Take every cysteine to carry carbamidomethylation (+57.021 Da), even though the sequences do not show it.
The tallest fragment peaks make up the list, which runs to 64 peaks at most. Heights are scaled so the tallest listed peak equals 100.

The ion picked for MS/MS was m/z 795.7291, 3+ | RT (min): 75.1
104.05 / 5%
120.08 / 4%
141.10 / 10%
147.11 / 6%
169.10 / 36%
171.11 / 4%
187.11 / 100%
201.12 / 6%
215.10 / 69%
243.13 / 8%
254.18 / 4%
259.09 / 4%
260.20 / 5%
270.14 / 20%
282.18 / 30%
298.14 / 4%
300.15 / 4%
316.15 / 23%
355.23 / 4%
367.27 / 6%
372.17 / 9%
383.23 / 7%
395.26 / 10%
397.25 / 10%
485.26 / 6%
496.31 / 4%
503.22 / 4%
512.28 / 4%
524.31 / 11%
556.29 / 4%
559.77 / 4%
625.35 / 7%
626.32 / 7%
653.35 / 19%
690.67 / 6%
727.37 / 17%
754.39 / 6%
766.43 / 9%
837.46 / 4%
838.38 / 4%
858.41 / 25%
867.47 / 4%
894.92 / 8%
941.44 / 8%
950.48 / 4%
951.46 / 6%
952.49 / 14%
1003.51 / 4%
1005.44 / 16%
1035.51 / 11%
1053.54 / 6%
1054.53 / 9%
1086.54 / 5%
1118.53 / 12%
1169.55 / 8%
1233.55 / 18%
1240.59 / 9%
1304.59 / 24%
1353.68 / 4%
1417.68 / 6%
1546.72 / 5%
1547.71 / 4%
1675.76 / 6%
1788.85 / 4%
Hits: {"DVTPAILEEIADLM(ox)MTNDHLK": "98%"}
Formula: C102H169N25O36S2
Monoisotopic mass: 2384.1603 Da
Matched intensity: 88%
Bonds covered: 18 of 20
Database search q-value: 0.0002
Source protein: Tropomodulin-1-like (LOC116299878, A0A6P8IEN3)
Residues: 214-234
Order taken from the database: D1-V2, P4-A5
Fragment ions: 187.11 (a2) | 215.10 (b2) | 169.10 (internal PA) | 282.18 (internal PAI) | 858.41 (y7) | 1304.59 (y11) | 316.15 (b3) | 270.14 (internal TPA) | 653.35 (internal PAILEE) | 1233.55 (y10) | 727.37 (y6) | 1005.44 (y8) | 1118.53 (y9) | 1035.51 (y18++) | 524.31 (internal PAILE) | 141.10 (internal PA-CO) | 395.26 (internal PAIL) | 397.25 (y3) | 372.17 (internal LEE) | 1054.53 (y9-CH4SO) | 1240.59 (y11-CH4SO) | 243.13 (internal LE) | 894.92 (y15++) | 941.44 (y8-CH4SO) | 1169.55 (y10-CH4SO) | 626.32 (y5) | 383.23 (internal TPAI) | 201.12 (internal VT) | 951.46 (y16++) | 690.67 (y18+++) | 1675.76 (y14) | 147.11 (y1) | 1417.68 (y12) | 485.26 (internal ILEE) | 260.20 (y2) | 1546.72 (y13) | 104.05 (immonium M) | 559.77 (y9++) | 298.14 (b3-H2O) | 1788.85 (y15) | 1353.68 (y12-CH4SO) | 1003.51 (y18-CH4SO++) | 512.28 (y4) | 838.38 (y14++) | 300.15 (internal IAD) | 259.09 (internal EE) | 503.22 (y8++) | 950.48 (b9-H2O)

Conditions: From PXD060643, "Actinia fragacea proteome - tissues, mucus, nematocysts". The biological source of the sample is Actinia fragacea. Peptides were produced with trypsin as the protease. Instrument | Q Exactive HF.